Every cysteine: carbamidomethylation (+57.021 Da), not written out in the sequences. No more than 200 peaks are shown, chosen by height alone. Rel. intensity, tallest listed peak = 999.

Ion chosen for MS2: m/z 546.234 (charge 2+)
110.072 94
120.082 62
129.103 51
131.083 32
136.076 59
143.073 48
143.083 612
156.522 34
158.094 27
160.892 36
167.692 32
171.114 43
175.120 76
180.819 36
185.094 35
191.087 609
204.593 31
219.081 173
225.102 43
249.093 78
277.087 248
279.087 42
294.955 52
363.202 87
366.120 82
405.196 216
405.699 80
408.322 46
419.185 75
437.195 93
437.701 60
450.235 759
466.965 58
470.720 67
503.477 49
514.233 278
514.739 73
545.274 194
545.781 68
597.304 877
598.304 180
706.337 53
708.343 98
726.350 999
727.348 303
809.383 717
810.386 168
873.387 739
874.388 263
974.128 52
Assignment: SMM(+15.99)EFSSTR
Estimated confidence: firm, 99%
Modifications: oxidation on M3 | Chemical formula: C43H70N12O17S2 | Calculated mass: 1090.4423 Da | Intensity explained: 80% | From protein: Zinc finger protein 816 (ZNF816, Q0VGE8) | Location: 69-77 | Measured neutral mass: 1090.453 Da
Fragment assignments: immonium F at 120.082, y1-NH3 at 158.094, y1 at 175.120, a2 at 191.087, b2 at 219.081, int(M(+15.99)E-CO) at 249.093, int(M(+15.99)E) at 277.087, int(MM(+15.99)) at 279.087, y3 at 363.202, b3 at 366.120, y7-CH4SO²⁺ at 405.196, y7-CH4SO²⁺+i at 405.699, y7²⁺ at 437.195, y7²⁺+i at 437.701, y4 at 450.235, precursor-CH4SO²⁺ at 514.233, precursor-CH4SO²⁺+i at 514.739, y5 at 597.304, y5+i at 598.304, y6-H2O at 708.343, y6 at 726.350, y6+i at 727.348, y7-CH4SO at 809.383, y7-CH4SO+i at 810.386, y7 at 873.387, y7+i at 874.388

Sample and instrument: Source species: Homo sapiens. The proteins had been digested by trypsin. Which fragmentation method? HCD.